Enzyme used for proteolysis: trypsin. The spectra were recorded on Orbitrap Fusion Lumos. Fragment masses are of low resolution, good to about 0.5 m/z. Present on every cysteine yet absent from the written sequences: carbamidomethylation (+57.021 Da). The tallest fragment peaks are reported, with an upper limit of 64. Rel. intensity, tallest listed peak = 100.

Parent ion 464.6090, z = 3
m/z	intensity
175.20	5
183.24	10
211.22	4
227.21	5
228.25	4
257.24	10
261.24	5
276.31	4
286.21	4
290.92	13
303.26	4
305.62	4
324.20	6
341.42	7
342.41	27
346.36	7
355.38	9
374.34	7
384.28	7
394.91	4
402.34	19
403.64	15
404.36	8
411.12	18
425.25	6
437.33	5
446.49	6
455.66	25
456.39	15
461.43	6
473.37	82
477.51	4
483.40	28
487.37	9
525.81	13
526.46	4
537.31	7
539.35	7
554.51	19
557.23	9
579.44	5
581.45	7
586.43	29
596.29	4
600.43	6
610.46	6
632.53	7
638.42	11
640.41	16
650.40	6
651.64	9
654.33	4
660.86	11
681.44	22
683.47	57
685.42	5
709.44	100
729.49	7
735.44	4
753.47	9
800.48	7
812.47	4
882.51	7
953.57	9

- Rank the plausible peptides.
  AGVRVPEPIAVQR (confident)

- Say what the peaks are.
  - y1, 175.20
- y2-NH3, 286.21
- b6²⁺, 290.92
- y2, 303.26
- y6²⁺, 342.41
- b7²⁺, 355.38
- y3, 402.34
- b8²⁺, 403.64
- y8²⁺, 455.66
- y4-NH3, 456.39
- y4, 473.37
- b5, 483.40
- y5, 586.43
- y11²⁺, 632.53
- y12²⁺, 660.86
- y6, 683.47
- b7, 709.44
- y7, 812.47

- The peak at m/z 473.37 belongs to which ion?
  m/z 473.37 is labelled y4, which refers to the last 4 residues (AVQR), charge 1+.

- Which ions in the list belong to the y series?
  y1, y2, y3, y4, y5, y6, y7, y8, y11 and y12.

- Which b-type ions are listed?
  b5, b6, b7 and b8.

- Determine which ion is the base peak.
  The signal at m/z 709.44 is annotated b7: the first 7 residues (AGVRVPE), charge 1+.